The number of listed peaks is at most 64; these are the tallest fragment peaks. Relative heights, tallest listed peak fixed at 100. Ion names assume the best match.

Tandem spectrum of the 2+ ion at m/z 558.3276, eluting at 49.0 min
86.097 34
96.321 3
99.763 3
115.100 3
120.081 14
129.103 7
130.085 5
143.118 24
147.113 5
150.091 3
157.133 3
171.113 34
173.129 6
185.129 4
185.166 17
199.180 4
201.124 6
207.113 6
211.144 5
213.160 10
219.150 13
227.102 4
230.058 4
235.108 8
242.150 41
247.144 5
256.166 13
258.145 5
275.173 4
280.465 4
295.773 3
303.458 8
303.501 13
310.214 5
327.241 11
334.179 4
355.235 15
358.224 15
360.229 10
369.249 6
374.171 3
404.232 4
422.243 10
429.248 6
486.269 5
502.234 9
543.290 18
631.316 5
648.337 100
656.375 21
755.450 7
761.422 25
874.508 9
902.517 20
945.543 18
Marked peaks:
m/z 147.11: y1
m/z 275.17: y2
m/z 422.24: y3
m/z 648.34: y5
m/z 761.42: y6
m/z 874.51: y7
m/z 945.54: y8
m/z 171.11: b2
m/z 242.15: b3
m/z 355.24: b4
m/z 129.10: y1-H2O
m/z 130.09: y1-NH3
m/z 258.15: y2-NH3
m/z 404.23: y3-H2O
m/z 631.32: y5-NH3
m/z 429.25: y7-NH3++
m/z 143.12: a2
m/z 327.24: a4
m/z 157.13: AL-CO internal
m/z 185.13: AL internal
m/z 211.14: IP internal
m/z 227.10: PE internal
m/z 256.17: AAL internal
m/z 369.25: AALI internal
m/z 374.17: PEF internal
m/z 502.23: PEFQ internal
m/z 86.10: imm. L/I
m/z 120.08: imm. F
Shortlist:
1. VAALIPEFQK (99%)
Molecular formula: C53H86N12O14
Calculated mass: 1114.6386 Da
Error: +1.8 ppm
Cleavages seen: 7 of 9
Precursor neutral mass: 1114.641 Da
Order not fixed by the main ion series: V1-A2, P6-E7
Apparently also in the isolation window: IVFVLGGPGAGK (2+), giving b2 213.16, b3 360.23, y6 486.27, y7 543.29, y8 656.38, y10 902.52

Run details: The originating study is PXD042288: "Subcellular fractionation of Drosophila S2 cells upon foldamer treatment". Source organism: Drosophila melanogaster. Digested with trypsin. Spectra from Q Exactive HF, fragmentation method HCD.